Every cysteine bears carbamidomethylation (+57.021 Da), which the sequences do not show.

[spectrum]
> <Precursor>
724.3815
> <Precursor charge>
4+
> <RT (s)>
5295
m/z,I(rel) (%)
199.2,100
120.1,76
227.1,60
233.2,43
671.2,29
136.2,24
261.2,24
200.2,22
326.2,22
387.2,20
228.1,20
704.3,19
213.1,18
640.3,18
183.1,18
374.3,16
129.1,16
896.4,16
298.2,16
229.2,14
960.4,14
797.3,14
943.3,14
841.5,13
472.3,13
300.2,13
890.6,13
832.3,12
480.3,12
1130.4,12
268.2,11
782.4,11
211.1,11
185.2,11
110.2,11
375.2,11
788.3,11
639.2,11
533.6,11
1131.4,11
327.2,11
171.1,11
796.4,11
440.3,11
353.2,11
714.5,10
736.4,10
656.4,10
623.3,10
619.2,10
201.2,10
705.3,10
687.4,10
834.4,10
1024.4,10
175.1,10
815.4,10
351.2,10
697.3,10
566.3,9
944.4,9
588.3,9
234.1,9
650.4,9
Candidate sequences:
* ILFLNNAINHGIFSPLGIQQSHEM(+15.99)GK - 0.90
Modifications: oxidation on M24 | Formula: C130H204N36O37S | Intensity explained: 37% | Cleavages seen: 10 of 25 | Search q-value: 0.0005 | Order not shown by the fragments: L4-I12, S14-L16, G17-I18, S21-H22, M24-K26
Peak assignments: 110.2 imm(H) | 120.1 imm(F) | 129.1 y1-H2O | 199.2 a2 | 227.1 b2 | 351.2 y3 | 374.3 b3 | 480.3 y4 | 704.3 y6 | 705.3 y6 isotope | 714.5 y13++ | 788.3 y14++ | 832.3 y7 | 960.4 y8 | 1130.4 y10 | 1131.4 y10 isotope

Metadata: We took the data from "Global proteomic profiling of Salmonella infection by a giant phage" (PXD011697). The biological source of the sample is Salmonella phage SPN3US. Recorded for this sample: material: cells; medium: M9CA medium with glucose. The proteins underwent trypsin digestion. Acquisition instrument: Orbitrap Fusion Lumos. Fragments were measured at unit resolution, so match them within 0.5 m/z.